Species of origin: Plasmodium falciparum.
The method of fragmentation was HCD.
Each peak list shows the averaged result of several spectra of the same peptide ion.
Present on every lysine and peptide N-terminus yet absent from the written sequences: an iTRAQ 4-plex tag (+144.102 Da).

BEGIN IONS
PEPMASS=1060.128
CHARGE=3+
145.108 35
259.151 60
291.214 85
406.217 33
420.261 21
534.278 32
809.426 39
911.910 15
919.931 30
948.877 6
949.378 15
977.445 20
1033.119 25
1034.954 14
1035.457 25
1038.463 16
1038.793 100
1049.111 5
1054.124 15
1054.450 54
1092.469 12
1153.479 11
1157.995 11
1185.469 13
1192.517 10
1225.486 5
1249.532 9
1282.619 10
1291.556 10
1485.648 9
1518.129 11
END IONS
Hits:
  NFQM(ox)NAEDDDNNRGDINMDQFNEK - 0.99
Mods: oxidation on M4; Chemical formula: C123[13C]6H196N38[15N]2O50S2; Theoretical neutral mass: 3177.3607 Da; Explained intensity: 84%; Cleavages seen: 12 of 23
Fragment matches:
145.108: whole tag
259.151: b1
291.214: y1
406.217: b2
420.261: y2
534.278: b3
809.426: y5
919.931: y14++
948.877: b15++
977.445: y15++
1034.954: y16++
1035.457: y16++ isotope
1038.463: y7-NH3
1038.793: parent-CH4SO+++
1054.124: parent-H2O+++
1054.450: parent-NH3+++
1092.469: y17++
1185.469: b19++
1192.517: y19++
1225.486: b9
1282.619: y9